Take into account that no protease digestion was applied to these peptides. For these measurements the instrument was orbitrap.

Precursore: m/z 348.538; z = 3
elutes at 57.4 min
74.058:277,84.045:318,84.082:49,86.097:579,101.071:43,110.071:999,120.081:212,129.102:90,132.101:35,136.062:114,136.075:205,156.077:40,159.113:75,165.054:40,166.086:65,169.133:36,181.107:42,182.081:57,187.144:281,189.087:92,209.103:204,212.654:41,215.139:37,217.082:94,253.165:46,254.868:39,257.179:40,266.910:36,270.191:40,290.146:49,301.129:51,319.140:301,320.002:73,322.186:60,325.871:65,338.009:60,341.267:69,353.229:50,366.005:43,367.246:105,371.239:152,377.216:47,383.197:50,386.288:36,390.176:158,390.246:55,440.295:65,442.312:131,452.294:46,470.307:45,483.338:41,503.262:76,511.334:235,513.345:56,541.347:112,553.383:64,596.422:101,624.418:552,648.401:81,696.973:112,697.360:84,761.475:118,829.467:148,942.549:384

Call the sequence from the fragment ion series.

For the precursor at m/z 348.538 in charge state 3+, the neutral mass is 1042.592 Da.

The y-ion series, read from the C-terminus, with a start of 19.018 (water plus a proton):
y1 182.081: +163.063 = Y
y2 319.140: +137.059 = H
y3 390.176: +71.036 = A
y4 503.262: +113.086 = L/I
y ion 829.467: +326.205 = a gap that this step does not resolve
y ion 942.549: +113.082 = L/I
Remaining mass between the last y ion and MH+: 101.05 = T

b-ion series, N-terminus onward, starting at 1.007 (a proton):
b2 215.139: +214.132 = maybe L/I + T; order not shown
b3 371.239: +156.100 = R
b4 470.307: +99.068 = V
b5 541.347: +71.040 = A

The peptide TLRVAIAHY is the match, with a theoretical mass of 1042.592 Da. The ladders do not distinguish L from I.

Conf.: 99%
Marked peaks: 86.10 (imm. L/I) | 110.07 (imm. H) | 136.08 (imm. Y) | 181.11 (int. AH-CO) | 182.08 (y1) | 187.14 (a2) | 209.10 (int. AH) | 215.14 (b2) | 270.19 (int. LR) | 301.13 (y2-H2O) | 319.14 (y2) | 322.19 (int. IAH) | 353.23 (b3-H2O) | 371.24 (b3) | 390.18 (y3) | 440.30 (int. LRVA) | 442.31 (a4) | 452.29 (b4-H2O) | 470.31 (b4) | 503.26 (y4) | 541.35 (b5) | 829.47 (y7) | 942.55 (y8)